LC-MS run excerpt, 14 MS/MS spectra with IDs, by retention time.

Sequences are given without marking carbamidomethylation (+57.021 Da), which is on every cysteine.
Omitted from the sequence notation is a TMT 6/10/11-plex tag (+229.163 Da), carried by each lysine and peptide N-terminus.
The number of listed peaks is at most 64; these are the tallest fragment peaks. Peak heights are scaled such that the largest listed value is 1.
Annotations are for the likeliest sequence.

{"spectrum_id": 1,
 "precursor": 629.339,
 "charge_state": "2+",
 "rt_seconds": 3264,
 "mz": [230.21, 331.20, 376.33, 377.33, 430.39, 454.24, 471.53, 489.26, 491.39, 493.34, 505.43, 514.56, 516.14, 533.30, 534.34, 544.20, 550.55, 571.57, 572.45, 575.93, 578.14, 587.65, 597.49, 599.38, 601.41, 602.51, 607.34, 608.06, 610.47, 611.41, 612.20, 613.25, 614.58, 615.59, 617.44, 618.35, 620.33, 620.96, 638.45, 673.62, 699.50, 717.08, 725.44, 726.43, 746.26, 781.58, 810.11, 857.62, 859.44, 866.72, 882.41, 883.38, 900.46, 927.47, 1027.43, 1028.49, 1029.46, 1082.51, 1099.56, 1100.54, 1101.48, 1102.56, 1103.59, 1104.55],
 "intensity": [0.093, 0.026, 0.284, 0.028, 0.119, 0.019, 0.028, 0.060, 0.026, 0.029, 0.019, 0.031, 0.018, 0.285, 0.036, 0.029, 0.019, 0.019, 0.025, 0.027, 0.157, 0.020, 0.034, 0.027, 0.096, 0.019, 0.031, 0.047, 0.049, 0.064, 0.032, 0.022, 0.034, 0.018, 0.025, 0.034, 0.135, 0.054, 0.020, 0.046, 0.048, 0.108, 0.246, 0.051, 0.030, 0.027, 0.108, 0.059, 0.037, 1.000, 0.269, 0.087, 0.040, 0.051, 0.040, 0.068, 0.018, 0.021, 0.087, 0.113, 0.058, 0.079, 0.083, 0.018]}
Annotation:
m/z 331.20: b_1
m/z 376.33: y_1
m/z 377.33: y_1 13C
m/z 491.39: y_2
m/z 533.30: b_3
m/z 534.34: b_3 13C
m/z 638.45: y_3
m/z 725.44: y_4
m/z 726.43: y_4 13C
m/z 882.41: b_6
m/z 883.38: b_6 13C
m/z 927.47: y_6
Candidates: {"TSDSFDK": 0.98}
Share of listed intensity explained: 29%
Taxon: Mus musculus
Measured neutral mass: 1256.663 Da
Stretches of unproven order: S2-D3

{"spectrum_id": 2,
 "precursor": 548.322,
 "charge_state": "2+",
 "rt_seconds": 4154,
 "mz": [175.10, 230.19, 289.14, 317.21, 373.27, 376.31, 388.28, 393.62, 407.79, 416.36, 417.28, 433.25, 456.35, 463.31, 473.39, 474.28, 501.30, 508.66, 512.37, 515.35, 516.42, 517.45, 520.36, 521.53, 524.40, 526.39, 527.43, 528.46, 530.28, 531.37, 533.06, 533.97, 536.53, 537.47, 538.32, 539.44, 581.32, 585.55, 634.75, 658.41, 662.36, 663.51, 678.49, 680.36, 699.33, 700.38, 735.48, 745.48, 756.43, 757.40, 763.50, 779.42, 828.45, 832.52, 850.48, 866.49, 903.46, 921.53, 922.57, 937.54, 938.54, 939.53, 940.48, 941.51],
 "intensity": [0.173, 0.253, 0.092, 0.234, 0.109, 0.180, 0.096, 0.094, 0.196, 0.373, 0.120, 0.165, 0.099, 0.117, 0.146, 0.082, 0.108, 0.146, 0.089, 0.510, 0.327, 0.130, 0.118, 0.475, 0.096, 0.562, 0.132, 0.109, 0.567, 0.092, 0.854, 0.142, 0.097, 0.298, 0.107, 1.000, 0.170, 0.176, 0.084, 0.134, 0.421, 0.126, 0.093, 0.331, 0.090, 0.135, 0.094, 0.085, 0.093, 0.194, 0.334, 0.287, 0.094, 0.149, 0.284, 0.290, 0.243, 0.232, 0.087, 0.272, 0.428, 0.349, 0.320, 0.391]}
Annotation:
m/z 175.10: y_1
m/z 289.14: a_1
m/z 317.21: b_1
m/z 388.28: a_2
m/z 416.36: b_2
m/z 417.28: b_2 13C
m/z 515.35: b_3
m/z 539.44: parent-H2O++
m/z 581.32: y_5
m/z 662.36: b_4
m/z 663.51: b_4 13C
m/z 680.36: y_6
m/z 735.48: a_5
m/z 745.48: b_5-H2O
m/z 763.50: b_5
m/z 779.42: y_7
m/z 832.52: b_6-H2O
m/z 850.48: b_6
m/z 903.46: b_7-H2O
m/z 921.53: b_7
m/z 922.57: b_7 13C
Candidates: {"SVVFTSAR": 0.99}
Share of listed intensity explained: 38%
Taxon: Mus musculus
Measured neutral mass: 1094.629 Da
Stretches of unproven order: none

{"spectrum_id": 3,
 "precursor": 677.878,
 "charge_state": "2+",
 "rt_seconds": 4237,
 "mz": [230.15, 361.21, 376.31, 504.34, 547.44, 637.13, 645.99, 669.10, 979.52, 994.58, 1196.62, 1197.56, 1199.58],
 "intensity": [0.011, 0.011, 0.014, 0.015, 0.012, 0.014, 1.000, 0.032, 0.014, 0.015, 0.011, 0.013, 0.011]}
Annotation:
m/z 361.21: b_1
m/z 376.31: y_1
m/z 504.34: y_2
m/z 547.44: a_3
m/z 669.10: parent-H2O++
m/z 979.52: b_6
Candidates: {"MTIM(ox)EQK": 0.90}
Share of listed intensity explained: 8%
Taxon: Mus musculus
Measured neutral mass: 1353.741 Da
Stretches of unproven order: T2-E5

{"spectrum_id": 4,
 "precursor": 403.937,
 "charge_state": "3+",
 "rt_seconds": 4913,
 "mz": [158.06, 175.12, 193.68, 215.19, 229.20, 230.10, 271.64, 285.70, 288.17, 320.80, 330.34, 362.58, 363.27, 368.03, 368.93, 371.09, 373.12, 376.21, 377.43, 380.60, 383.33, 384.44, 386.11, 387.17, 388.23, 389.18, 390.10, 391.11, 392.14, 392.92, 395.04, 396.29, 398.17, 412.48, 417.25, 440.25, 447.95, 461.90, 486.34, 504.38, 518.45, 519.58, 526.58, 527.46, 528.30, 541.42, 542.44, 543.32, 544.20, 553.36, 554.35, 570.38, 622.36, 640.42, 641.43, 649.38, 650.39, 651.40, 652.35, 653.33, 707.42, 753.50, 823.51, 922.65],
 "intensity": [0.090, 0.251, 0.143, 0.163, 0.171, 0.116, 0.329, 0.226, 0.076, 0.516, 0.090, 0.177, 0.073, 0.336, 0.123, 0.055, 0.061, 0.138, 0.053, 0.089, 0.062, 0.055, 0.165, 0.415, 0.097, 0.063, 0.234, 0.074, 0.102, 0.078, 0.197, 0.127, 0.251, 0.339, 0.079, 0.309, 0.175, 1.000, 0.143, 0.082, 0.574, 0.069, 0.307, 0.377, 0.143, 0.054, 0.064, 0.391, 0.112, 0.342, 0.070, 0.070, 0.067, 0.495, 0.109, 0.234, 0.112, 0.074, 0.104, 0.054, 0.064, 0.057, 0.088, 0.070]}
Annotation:
m/z 158.06: y_1-NH3
m/z 175.12: y_1
m/z 193.68: b_1++
m/z 229.20: b_2++
m/z 285.70: b_3++
m/z 288.17: y_2
m/z 320.80: y_6++
m/z 362.58: b_5++
m/z 386.11: b_1
m/z 387.17: y_3
m/z 388.23: y_3 13C
m/z 398.17: parent-H2O+++
m/z 412.48: b_6++
m/z 440.25: b_2-NH3
m/z 461.90: b_7++
m/z 486.34: y_4
m/z 518.45: b_8++
m/z 542.44: a_3
m/z 543.32: y_5
m/z 544.20: y_5 13C
m/z 553.36: b_3-NH3
m/z 554.35: b_3-NH3 13C
m/z 570.38: b_3
m/z 640.42: y_6
m/z 641.43: y_6 13C
m/z 649.38: b_4-H2O
m/z 650.39: b_4-H2O 13C
m/z 707.42: b_5-NH3
m/z 753.50: y_7
m/z 823.51: b_6
m/z 922.65: b_7
Candidates: {"RALPGVVLR": 0.99}
Share of listed intensity explained: 63%
Measured neutral mass: 1208.789 Da
Stretches of unproven order: none

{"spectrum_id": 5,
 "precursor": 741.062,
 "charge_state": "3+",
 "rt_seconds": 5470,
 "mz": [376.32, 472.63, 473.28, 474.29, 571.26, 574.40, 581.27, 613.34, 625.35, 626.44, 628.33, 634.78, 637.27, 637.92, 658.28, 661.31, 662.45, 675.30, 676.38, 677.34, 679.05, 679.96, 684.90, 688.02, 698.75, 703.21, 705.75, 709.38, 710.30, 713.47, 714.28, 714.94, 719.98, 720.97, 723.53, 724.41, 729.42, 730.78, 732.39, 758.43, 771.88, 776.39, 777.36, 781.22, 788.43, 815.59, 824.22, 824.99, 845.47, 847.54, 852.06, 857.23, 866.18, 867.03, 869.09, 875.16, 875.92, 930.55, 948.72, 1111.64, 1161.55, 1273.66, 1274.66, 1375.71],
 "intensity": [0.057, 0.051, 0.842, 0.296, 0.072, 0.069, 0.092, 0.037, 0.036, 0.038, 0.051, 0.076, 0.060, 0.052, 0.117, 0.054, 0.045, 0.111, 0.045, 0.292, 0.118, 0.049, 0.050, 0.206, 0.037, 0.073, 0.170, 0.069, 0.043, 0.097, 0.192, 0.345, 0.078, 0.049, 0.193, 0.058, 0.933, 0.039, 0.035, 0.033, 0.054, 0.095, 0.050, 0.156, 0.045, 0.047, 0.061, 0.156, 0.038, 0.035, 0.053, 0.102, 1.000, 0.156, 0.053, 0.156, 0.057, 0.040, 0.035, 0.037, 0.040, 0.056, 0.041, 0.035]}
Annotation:
m/z 376.32: y_1
m/z 473.28: y_2
m/z 474.29: y_2 13C
m/z 571.26: b_4
m/z 574.40: y_3
m/z 581.27: b_10++
m/z 628.33: b_5
m/z 637.27: b_11++
m/z 661.31: y_4
m/z 679.05: b_12-H2O++
m/z 688.02: b_12++
m/z 714.28: b_13-H2O++
m/z 723.53: b_13++
m/z 758.43: y_5-H2O
m/z 776.39: y_5
m/z 777.36: y_5 13C
m/z 781.22: b_14++
m/z 847.54: y_6
m/z 866.18: b_16-H2O++
m/z 875.16: b_16++
m/z 1273.66: b_11
m/z 1274.66: b_11 13C
Candidates: {"NAGVGSTTNELTADSTPK": 0.99}
Share of listed intensity explained: 49%
Taxon: Mus musculus
Measured neutral mass: 2220.164 Da
Stretches of unproven order: N1-V4, S6-E10

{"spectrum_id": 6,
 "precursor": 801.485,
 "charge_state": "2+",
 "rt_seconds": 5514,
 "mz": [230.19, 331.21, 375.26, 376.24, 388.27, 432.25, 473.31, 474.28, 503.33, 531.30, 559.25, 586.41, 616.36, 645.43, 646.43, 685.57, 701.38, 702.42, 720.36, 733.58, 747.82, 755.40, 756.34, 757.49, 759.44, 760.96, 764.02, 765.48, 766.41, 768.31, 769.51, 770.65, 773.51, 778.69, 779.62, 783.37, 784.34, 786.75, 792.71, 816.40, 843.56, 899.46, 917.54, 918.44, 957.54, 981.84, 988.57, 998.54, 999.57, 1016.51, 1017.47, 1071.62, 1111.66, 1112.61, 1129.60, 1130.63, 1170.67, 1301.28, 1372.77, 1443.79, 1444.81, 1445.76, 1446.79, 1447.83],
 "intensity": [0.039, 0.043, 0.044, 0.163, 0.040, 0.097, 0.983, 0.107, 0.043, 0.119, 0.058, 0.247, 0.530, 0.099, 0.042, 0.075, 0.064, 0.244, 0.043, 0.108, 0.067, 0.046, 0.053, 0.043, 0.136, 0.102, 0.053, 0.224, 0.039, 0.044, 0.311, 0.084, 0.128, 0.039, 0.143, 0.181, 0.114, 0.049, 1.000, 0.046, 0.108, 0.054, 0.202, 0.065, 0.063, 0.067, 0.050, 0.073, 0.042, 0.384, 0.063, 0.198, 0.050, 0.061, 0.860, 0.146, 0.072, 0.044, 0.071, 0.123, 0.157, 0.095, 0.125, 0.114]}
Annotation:
m/z 331.21: b_1
m/z 376.24: y_1
m/z 432.25: b_2
m/z 473.31: y_2
m/z 474.28: y_2 13C
m/z 503.33: a_3
m/z 531.30: b_3
m/z 586.41: y_3
m/z 645.43: b_4
m/z 646.43: b_4 13C
m/z 685.57: y_4
m/z 759.44: b_5
m/z 769.51: y_5-NH3
m/z 770.65: y_5-NH3 13C
m/z 792.71: parent-H2O++
m/z 816.40: b_6
m/z 843.56: y_6
m/z 899.46: b_7-H2O
m/z 917.54: b_7
m/z 918.44: b_7 13C
m/z 957.54: y_7
m/z 988.57: a_8
m/z 998.54: b_8-H2O
m/z 1016.51: b_8
m/z 1017.47: b_8 13C
m/z 1071.62: y_8
m/z 1111.66: b_9-H2O
m/z 1112.61: b_9-NH3
m/z 1129.60: b_9
m/z 1130.63: b_9 13C
m/z 1170.67: y_9
Candidates: {"TTVNNGTVLPK": 0.99}
Share of listed intensity explained: 64%
Taxon: Mus musculus
Measured neutral mass: 1600.955 Da
Stretches of unproven order: none

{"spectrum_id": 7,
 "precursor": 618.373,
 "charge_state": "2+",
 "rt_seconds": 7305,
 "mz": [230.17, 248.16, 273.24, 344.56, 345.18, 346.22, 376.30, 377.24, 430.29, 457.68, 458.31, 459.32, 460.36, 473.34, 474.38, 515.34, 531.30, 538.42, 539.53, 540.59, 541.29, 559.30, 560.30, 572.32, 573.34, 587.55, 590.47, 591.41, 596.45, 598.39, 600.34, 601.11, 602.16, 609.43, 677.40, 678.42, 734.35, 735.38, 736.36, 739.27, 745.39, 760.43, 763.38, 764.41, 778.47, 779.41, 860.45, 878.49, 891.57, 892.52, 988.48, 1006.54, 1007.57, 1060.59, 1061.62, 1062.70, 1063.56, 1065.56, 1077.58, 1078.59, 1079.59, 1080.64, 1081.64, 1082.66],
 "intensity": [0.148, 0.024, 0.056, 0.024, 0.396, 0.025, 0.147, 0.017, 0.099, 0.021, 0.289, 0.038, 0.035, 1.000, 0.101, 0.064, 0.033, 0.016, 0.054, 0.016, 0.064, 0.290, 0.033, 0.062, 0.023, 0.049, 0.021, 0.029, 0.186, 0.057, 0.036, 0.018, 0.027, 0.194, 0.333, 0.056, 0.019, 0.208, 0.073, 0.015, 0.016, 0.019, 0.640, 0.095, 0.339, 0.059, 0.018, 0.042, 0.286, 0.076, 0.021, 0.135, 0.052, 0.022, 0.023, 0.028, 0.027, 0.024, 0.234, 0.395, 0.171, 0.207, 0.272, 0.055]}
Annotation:
m/z 345.18: b_1
m/z 376.30: y_1
m/z 377.24: y_1 13C
m/z 430.29: a_2
m/z 458.31: b_2
m/z 459.32: b_2 13C
m/z 473.34: y_2
m/z 474.38: y_2 13C
m/z 531.30: a_3
m/z 541.29: b_3-H2O
m/z 559.30: b_3
m/z 560.30: b_3 13C
m/z 598.39: b_4-H2O
m/z 609.43: parent-H2O++
m/z 677.40: y_4
m/z 678.42: y_4 13C
m/z 735.38: a_5
m/z 745.39: b_5-H2O
m/z 760.43: y_5-H2O
m/z 763.38: b_5
m/z 764.41: b_5 13C
m/z 778.47: y_5
m/z 779.41: y_5 13C
m/z 860.45: b_6
m/z 891.57: y_6
m/z 892.52: y_6 13C
Candidates: {"DLTGFPK": 0.95}
Share of listed intensity explained: 64%
Taxon: Mus musculus
Measured neutral mass: 1234.731 Da
Stretches of unproven order: G4-F5

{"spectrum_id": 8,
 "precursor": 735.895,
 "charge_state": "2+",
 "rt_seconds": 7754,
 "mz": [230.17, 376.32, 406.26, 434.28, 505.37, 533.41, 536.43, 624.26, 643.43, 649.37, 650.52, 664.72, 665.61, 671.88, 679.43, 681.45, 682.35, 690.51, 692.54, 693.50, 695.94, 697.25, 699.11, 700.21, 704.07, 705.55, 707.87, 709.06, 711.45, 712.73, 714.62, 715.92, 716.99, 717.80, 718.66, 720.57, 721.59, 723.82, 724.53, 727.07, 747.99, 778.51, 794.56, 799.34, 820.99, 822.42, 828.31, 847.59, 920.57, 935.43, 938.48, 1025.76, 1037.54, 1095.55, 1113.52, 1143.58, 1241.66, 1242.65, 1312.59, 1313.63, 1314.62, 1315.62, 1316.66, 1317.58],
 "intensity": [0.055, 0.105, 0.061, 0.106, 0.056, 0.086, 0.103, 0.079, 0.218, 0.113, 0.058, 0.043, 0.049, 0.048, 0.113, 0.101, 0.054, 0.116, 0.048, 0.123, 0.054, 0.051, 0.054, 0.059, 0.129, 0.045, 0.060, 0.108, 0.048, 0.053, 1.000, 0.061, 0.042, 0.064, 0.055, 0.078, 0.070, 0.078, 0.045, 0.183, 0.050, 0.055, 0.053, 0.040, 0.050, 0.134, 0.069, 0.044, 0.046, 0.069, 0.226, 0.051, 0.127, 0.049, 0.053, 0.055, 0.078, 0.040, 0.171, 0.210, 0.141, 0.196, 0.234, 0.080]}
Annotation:
m/z 376.32: y_1
m/z 406.26: a_2
m/z 434.28: b_2
m/z 505.37: a_3
m/z 533.41: b_3
m/z 536.43: y_2
m/z 649.37: y_3
m/z 650.52: y_3 13C
m/z 693.50: b_4
m/z 727.07: parent-H2O++
m/z 778.51: y_4
m/z 822.42: b_5
m/z 920.57: y_5-H2O
m/z 935.43: b_6
m/z 938.48: y_5
m/z 1037.54: y_6
m/z 1095.55: b_7
Candidates: {"GFVCELCK": 0.99}
Share of listed intensity explained: 27%
Taxon: Mus musculus
Measured neutral mass: 1469.775 Da
Stretches of unproven order: G1-F2

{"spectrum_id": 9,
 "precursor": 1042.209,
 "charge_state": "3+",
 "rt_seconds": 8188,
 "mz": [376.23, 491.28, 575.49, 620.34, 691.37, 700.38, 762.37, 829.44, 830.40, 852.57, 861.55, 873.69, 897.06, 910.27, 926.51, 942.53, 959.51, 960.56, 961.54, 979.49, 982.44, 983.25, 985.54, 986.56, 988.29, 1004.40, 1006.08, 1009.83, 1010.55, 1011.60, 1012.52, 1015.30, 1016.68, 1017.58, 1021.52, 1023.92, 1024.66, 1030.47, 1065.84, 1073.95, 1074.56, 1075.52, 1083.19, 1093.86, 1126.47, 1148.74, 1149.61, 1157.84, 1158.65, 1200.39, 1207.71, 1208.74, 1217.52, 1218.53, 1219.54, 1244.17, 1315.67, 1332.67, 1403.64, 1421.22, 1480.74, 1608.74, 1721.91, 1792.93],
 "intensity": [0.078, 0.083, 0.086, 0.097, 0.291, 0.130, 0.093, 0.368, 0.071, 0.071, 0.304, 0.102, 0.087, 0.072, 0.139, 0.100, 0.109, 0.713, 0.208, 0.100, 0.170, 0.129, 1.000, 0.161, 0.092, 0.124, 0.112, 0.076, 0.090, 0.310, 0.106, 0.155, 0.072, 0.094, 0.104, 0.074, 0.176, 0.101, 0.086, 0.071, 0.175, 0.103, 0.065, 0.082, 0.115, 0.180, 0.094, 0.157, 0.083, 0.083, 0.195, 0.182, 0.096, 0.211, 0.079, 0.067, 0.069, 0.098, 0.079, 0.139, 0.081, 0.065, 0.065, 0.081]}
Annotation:
m/z 376.23: y_1
m/z 491.28: y_2
m/z 620.34: y_3
m/z 691.37: y_4
m/z 700.38: b_4
m/z 762.37: y_5
m/z 829.44: b_5
m/z 830.40: b_5 13C
m/z 852.57: b_14-H2O++
m/z 861.55: b_14++
m/z 897.06: b_15++
m/z 926.51: b_6
m/z 942.53: y_7-H2O
m/z 959.51: y_17++
m/z 960.56: y_7
m/z 961.54: y_7 13C
m/z 982.44: b_17++
m/z 1011.60: a_7
m/z 1021.52: b_7-H2O
m/z 1073.95: b_19-H2O++
m/z 1074.56: y_8
m/z 1075.52: y_8 13C
m/z 1083.19: b_19++
m/z 1148.74: y_21++
m/z 1207.71: b_9
m/z 1208.74: b_9 13C
m/z 1217.52: b_22++
m/z 1218.53: y_10
m/z 1219.54: y_10 13C
m/z 1244.17: b_23-H2O++
m/z 1315.67: y_11-NH3
m/z 1332.67: y_11
m/z 1403.64: y_12
m/z 1480.74: b_12
m/z 1608.74: b_13
m/z 1721.91: b_14
m/z 1792.93: b_15
Candidates: {"LQTQEPLPAGSEQLANGSNPTAAEDK": 0.99}
Share of listed intensity explained: 59%
Taxon: Mus musculus
Measured neutral mass: 3123.605 Da
Stretches of unproven order: L1-Q4, L7-A9, G10-E12, P20-T21

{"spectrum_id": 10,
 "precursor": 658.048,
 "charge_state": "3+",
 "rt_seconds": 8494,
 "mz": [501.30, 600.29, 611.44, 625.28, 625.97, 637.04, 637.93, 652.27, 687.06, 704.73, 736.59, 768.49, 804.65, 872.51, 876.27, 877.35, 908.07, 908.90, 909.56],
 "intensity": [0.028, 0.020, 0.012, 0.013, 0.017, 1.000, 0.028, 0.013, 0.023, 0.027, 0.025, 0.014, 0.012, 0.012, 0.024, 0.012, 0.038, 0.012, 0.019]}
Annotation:
m/z 501.30: b_3
m/z 600.29: b_4
m/z 687.06: y_10++
m/z 736.59: y_11++
Candidates: {"AAEVPAPIRDLSM(ox)K": 0.90}
Share of listed intensity explained: 7%
Taxon: Mus musculus
Measured neutral mass: 1971.122 Da
Stretches of unproven order: A1-E3, P5-K14

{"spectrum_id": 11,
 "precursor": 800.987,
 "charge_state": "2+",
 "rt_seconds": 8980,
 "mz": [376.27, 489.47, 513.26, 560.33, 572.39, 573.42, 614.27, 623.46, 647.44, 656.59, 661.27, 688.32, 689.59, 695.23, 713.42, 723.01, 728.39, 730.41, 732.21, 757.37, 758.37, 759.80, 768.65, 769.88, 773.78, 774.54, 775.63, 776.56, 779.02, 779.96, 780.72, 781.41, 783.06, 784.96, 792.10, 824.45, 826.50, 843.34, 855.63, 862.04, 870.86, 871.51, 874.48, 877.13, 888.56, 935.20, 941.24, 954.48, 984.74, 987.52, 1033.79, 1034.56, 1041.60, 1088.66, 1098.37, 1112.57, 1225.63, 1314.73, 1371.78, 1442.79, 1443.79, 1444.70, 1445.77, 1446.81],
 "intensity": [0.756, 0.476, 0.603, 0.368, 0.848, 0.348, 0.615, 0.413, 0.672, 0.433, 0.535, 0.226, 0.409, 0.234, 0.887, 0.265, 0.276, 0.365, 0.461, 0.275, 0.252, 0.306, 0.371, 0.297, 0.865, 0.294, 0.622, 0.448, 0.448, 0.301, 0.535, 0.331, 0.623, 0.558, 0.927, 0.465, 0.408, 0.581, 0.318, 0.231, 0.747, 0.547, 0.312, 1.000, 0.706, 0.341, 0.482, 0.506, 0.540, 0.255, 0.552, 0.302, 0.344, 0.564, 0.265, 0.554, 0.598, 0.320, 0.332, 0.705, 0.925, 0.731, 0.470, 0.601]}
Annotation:
m/z 376.27: y_1
m/z 489.47: y_2
m/z 513.26: b_3
m/z 560.33: y_3
m/z 614.27: b_4
m/z 647.44: y_4
m/z 713.42: b_5
m/z 757.37: y_5-H2O
m/z 775.63: y_5
m/z 792.10: parent-H2O++
m/z 826.50: b_6
m/z 888.56: y_6
m/z 954.48: b_7
m/z 987.52: y_7
m/z 1041.60: b_8
m/z 1088.66: y_8
m/z 1112.57: b_9
m/z 1225.63: b_10
m/z 1314.73: y_10
Candidates: {"GPETVLQSAIK": 0.99}
Share of listed intensity explained: 33%
Taxon: Mus musculus
Measured neutral mass: 1599.959 Da
Stretches of unproven order: P2-E3

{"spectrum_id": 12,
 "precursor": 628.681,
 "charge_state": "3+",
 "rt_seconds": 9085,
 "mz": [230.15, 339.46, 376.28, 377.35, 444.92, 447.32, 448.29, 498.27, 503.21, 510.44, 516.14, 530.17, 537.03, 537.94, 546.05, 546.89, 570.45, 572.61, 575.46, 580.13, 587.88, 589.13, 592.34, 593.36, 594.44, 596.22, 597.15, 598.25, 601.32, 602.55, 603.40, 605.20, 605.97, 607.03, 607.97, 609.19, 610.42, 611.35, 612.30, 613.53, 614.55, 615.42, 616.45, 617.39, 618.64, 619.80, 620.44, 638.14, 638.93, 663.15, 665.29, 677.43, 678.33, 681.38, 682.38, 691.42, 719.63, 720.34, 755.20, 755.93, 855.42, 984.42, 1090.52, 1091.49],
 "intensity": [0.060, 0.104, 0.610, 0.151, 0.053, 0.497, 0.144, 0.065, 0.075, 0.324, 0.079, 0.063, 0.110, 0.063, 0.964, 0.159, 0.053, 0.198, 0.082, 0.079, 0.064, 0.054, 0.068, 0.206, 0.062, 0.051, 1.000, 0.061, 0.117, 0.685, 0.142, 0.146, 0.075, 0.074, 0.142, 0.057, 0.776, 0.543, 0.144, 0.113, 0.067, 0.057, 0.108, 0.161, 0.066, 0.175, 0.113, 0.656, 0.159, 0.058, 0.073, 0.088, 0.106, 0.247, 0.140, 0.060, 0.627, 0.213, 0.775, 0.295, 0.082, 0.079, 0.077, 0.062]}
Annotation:
m/z 376.28: y_1
m/z 377.35: y_1 13C
m/z 447.32: y_2
m/z 448.29: y_2 13C
m/z 510.44: b_8++
m/z 537.03: b_9-H2O++
m/z 546.05: b_9++
m/z 592.34: y_3-H2O
m/z 593.36: y_3-NH3 or b_10-H2O++
m/z 602.55: b_10++
m/z 610.42: y_3
m/z 638.14: b_11++
m/z 681.38: y_4
m/z 682.38: y_4 13C
m/z 719.63: b_12++
m/z 720.34: a_5
m/z 755.20: b_13++
m/z 1090.52: b_9
m/z 1091.49: b_9 13C
Candidates: {"MGDTNTGLALAYAK": 0.90}
Share of listed intensity explained: 56%
Taxon: Mus musculus
Measured neutral mass: 1883.021 Da
Stretches of unproven order: M1-L8

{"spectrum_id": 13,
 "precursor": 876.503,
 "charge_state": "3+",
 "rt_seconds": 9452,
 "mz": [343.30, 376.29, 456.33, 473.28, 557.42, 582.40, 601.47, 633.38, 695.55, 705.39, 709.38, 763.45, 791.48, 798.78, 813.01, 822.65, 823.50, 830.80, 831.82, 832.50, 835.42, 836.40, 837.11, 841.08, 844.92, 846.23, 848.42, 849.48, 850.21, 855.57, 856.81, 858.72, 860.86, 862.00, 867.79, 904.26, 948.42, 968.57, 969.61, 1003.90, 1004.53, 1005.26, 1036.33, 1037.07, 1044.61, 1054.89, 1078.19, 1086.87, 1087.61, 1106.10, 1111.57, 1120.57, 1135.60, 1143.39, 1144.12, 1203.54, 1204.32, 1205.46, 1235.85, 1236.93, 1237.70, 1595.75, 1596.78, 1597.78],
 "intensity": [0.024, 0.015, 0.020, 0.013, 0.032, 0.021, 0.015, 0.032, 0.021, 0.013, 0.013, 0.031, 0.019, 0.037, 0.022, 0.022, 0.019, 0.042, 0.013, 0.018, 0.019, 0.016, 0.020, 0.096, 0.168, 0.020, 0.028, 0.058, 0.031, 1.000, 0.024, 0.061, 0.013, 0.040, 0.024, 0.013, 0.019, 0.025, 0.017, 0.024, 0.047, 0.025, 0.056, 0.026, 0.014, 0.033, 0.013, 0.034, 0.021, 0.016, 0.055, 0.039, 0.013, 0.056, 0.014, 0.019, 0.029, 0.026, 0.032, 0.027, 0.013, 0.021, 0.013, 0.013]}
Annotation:
m/z 343.30: b_1
m/z 557.42: b_3
m/z 830.80: y_12++
m/z 968.57: b_7
m/z 969.61: b_7 13C
m/z 1005.26: b_16-H2O++
m/z 1036.33: y_16++
m/z 1087.61: y_7-NH3
m/z 1143.39: y_18++
Candidates: {"IITPNTVPM(ox)LTPRPYSQPK": 0.90}
Share of listed intensity explained: 11%
Taxon: Mus musculus
Measured neutral mass: 2626.487 Da
Stretches of unproven order: I2-T3, P4-V7, P8-K19

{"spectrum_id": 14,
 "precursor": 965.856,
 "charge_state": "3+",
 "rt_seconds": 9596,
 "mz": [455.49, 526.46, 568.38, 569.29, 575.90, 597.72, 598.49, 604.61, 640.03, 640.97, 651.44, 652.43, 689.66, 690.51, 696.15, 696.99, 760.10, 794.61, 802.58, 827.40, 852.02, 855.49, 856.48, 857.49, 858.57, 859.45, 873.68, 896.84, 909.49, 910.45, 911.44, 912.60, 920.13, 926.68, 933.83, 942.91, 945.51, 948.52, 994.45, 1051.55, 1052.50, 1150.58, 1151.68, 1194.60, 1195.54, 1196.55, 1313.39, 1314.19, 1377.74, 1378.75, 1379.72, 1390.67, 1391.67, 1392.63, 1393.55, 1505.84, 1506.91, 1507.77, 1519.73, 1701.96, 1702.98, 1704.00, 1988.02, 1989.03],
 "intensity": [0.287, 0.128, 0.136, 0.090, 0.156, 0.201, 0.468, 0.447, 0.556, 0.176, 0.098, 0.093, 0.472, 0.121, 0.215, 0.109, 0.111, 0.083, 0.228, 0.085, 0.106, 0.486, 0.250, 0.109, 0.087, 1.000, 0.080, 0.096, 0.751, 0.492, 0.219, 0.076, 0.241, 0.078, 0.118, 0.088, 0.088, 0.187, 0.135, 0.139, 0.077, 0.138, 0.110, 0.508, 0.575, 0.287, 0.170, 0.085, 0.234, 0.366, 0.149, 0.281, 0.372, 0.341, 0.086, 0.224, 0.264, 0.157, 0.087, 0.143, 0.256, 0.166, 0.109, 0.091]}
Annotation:
m/z 455.49: y_8++
m/z 526.46: b_10++
m/z 568.38: y_5
m/z 575.90: b_11++
m/z 597.72: y_11++
m/z 604.61: b_12++
m/z 640.03: b_13++
m/z 689.66: b_14++
m/z 760.10: y_14++
m/z 855.49: b_8
m/z 856.48: b_8 13C
m/z 873.68: y_17++
m/z 909.49: y_8
m/z 910.45: y_8 13C
m/z 994.45: b_20++
m/z 1051.55: b_10
m/z 1052.50: b_10 13C
m/z 1150.58: b_11
m/z 1151.68: b_11 13C
m/z 1194.60: y_11
m/z 1377.74: b_14
m/z 1390.67: y_13
m/z 1505.84: b_15
m/z 1701.96: b_17
Candidates: {"AVQGGAAAPVVGAVQPVPGMPPM(ox)PQAPR": 0.90}
Share of listed intensity explained: 46%
Taxon: Mus musculus
Measured neutral mass: 2894.546 Da
Stretches of unproven order: A1-A8, P9-V10, P16-V17, P18-M20, P21-M23, P24-R28

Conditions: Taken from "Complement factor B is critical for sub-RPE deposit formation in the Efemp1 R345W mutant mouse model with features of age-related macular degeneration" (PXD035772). Sample organism: Mus musculus. The protease here was trypsin. Instrument: Orbitrap Fusion Lumos (fragmentation by CID). The fragment scans are low resolution (about ±0.5 m/z).